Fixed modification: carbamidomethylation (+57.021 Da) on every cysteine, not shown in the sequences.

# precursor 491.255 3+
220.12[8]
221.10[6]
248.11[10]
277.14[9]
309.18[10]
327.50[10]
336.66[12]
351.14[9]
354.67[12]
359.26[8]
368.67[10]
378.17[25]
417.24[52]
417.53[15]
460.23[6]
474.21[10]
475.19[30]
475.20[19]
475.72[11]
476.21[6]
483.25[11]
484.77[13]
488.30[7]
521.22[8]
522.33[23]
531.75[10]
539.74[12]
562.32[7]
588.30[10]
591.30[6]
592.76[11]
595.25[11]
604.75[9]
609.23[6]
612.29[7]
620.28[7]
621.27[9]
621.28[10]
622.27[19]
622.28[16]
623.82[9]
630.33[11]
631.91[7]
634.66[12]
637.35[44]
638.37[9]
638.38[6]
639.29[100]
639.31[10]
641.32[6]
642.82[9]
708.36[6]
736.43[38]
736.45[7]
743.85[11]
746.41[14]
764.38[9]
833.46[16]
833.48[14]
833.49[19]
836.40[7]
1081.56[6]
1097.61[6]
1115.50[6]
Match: QHPEFPVDYVLK (prob. 0.90)
Mods: none
Chemical formula: C70H102N16O19
Calculated monoisotopic mass: 1470.7507 Da
Share of listed intensity explained: 46%
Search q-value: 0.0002
Source protein: DNA-directed RNA polymerase subunit Rpo1N (rpo1N, A0ABY6HPN1)
Taxon: Candidatus Lokiarchaeum
Neutral mass: 1470.743 Da
Residues the ladder does not order: Q1-F5, V10-K12
Assigned peaks: 248.11 (b2-H2O), 359.26 (y3), 368.67 (b6++), 378.17 (internal VDY), 417.24 (y7++), 474.21 (b4-H2O), 475.19 (b4-NH3), 475.72 (b8++), 522.33 (y4), 621.28 (b5-H2O), 622.27 (b5-NH3), 637.35 (y5), 639.29 (b5), 736.43 (y6), 833.48 (y7)

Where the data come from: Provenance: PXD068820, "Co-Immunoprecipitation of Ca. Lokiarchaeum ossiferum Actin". The sample comes from Candidatus Lokiarchaeum ossiferum. The study asks which proteins interact with the archaeal actin homologue (Lokiactin) in the Asgard archaeon Candidatus Lokiarchaeum ossiferum, as part of work on actin-dependent protrusion dynamics and crawling motility. Formaldehyde-crosslinked enrichment cultures were lysed, and Lokiactin complexes were immunoprecipitated with an anti-Lokiactin antibody, with IgG beads as the negative control, in replicate pull-downs. Experimental condition: material: formaldehyde-crosslinked cell lysate; treatment: anti-Lokiactin antibody pull-down; extract: immunoprecipitation, on-bead digest. Peptides were produced with trypsin as the protease. MS instrument: timsTOF HT.